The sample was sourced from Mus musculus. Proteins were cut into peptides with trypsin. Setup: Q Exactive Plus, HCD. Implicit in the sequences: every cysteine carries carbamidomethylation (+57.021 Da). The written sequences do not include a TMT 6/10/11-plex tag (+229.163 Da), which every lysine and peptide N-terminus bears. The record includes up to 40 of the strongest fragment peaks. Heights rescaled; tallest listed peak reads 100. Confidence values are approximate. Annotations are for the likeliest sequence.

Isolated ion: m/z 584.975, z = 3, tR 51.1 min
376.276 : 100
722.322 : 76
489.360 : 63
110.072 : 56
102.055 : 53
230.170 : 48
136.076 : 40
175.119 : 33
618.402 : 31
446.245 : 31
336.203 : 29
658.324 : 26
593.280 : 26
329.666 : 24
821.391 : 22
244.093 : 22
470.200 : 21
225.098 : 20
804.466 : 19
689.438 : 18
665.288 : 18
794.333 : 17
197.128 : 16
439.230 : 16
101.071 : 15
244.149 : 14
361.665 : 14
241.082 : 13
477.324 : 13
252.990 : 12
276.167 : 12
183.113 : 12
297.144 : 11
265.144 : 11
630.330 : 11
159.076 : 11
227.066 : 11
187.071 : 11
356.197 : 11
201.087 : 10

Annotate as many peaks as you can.
mz,ion
101.071,imm. Q
102.055,imm. E
230.170,tag ion
376.276,y1
446.245,b2
489.360,y2
593.280,b3
618.402,y3
658.324,b4-CH4SO
689.438,y4
722.322,b4
804.466,y5
821.391,b5

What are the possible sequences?
SEM[+15.9949]EVQDAELK (confident)

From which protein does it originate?
Proliferation-associated protein 2G4 (Pa2g4, P50580), residues 345 to 355.